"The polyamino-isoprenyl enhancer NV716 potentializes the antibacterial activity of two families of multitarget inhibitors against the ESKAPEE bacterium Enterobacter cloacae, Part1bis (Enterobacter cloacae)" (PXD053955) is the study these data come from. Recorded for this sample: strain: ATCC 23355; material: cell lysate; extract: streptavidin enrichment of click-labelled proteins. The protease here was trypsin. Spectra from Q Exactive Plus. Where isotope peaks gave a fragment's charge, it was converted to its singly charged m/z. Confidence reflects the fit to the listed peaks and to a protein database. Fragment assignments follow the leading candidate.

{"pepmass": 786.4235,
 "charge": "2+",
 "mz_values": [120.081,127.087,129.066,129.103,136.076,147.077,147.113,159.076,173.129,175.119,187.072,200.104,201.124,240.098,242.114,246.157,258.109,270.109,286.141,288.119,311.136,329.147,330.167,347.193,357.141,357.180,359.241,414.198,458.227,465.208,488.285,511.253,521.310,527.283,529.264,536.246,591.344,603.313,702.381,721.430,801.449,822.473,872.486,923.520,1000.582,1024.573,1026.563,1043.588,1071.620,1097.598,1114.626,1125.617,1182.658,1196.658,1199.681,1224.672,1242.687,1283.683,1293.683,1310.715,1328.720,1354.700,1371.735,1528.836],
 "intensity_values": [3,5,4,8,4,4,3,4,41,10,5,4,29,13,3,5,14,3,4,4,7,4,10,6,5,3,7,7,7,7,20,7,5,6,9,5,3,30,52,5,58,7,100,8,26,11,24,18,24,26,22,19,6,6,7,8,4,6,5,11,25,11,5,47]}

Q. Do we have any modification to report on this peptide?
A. Yes. Modification(s): carbamidomethylation on D3.

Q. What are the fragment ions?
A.
y1 +R: 175.12
y2 +A: 246.16
y3 +L: 359.24
y4 +E: 488.29
y5 +D: 603.31
y6 +V: 702.38
y7 +V: 801.45
y8 +A: 872.49
y9 +K: 1000.58
y10 +A: 1071.62
y11 +Q: 1199.68
y12 +D(+57.02): 1371.74
b2 +TV: 201.12
y11-NH3: 1182.66
y11-H2O++: 591.34
y12-NH3: 1354.70
a2: 173.13
internal-QA: 200.10

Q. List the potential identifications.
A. TVD(+57.02)QAKAVVDELAR (probable)

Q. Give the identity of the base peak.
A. Peak at m/z 872.486, assigned y8: the last 8 residues (AVVDELAR), charge 1+.